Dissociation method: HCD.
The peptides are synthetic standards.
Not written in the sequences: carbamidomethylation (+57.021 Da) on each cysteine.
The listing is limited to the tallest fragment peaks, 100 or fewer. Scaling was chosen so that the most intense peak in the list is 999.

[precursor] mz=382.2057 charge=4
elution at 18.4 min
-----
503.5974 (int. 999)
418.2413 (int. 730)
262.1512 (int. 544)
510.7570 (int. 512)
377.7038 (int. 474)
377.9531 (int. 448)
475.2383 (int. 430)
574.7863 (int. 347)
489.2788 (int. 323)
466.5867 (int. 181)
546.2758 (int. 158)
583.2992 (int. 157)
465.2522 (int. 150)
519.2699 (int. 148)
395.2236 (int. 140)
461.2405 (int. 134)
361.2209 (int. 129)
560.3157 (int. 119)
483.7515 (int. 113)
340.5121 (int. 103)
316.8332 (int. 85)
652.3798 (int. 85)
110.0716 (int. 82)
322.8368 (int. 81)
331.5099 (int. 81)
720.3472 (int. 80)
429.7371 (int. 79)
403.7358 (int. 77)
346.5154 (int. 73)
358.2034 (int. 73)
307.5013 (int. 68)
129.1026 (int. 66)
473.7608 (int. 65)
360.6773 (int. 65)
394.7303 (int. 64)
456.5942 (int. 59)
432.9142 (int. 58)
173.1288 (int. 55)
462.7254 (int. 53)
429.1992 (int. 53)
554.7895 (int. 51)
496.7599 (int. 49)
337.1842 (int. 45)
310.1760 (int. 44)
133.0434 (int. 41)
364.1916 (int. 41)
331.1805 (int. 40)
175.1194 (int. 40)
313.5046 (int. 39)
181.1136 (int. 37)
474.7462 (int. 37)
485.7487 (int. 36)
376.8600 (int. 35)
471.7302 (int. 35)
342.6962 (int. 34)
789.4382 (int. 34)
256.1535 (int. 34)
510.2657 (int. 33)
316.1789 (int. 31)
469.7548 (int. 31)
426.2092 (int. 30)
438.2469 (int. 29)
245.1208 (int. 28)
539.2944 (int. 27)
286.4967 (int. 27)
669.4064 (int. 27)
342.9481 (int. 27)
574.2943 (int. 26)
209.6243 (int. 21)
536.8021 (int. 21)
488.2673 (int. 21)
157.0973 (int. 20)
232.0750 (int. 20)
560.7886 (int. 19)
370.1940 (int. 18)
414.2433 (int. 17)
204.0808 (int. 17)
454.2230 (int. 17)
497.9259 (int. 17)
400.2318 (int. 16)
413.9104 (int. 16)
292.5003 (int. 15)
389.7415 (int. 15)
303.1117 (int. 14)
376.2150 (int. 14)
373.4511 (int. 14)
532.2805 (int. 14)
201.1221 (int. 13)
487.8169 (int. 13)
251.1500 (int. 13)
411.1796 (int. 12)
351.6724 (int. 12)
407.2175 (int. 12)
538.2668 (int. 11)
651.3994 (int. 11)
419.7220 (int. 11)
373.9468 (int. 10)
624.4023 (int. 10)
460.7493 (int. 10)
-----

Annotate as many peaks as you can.
175.1194 -> y1, 262.1512 -> y2, 361.2209 -> y3, 181.1136 -> y3++, 418.2413 -> y4, 209.6243 -> y4++, 489.2788 -> y5, 560.3157 -> y6, 720.3472 -> y7, 360.6773 -> y7++, 485.7487 -> y9++, 466.5867 -> y13+++, 669.4064 -> b6, 403.7358 -> b7++, 483.7515 -> b8++, 322.8368 -> b8+++, 519.2699 -> b9++, 346.5154 -> b9+++, 554.7895 -> b10++, 370.1940 -> b10+++, 583.2992 -> b11++, 400.2318 -> y4-H2O, 351.6724 -> y7-H2O++, 426.2092 -> b4-NH3, 539.2944 -> b5-NH3, 651.3994 -> b6-H2O, 652.3798 -> b6-NH3, 789.4382 -> b7-NH3, 394.7303 -> b7-H2O++, 395.2236 -> b7-NH3++, 474.7462 -> b8-H2O++, 475.2383 -> b8-NH3++, 510.2657 -> b9-H2O++, 510.7570 -> b9-NH3++, 546.2758 -> b10-NH3++, 574.2943 -> b11-H2O++, 574.7863 -> b11-NH3++, 377.7038 -> p-H2O++++, 377.9531 -> p-NH3++++, 129.1026 -> internal-GV-CO, 157.0973 -> internal-GV, 204.0808 -> internal-CA-CO, 232.0750 -> internal-CA, 251.1500 -> internal-LH, 303.1117 -> internal-CAA, 411.1796 -> internal-LHC, 110.0716 -> H immonium, 133.0434 -> C(cam) immonium

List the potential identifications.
{"QGRTLLHCAAGVSR": "99%"}

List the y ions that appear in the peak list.
y1, y2, y3, y4, y5, y6, y7, y9 and y13.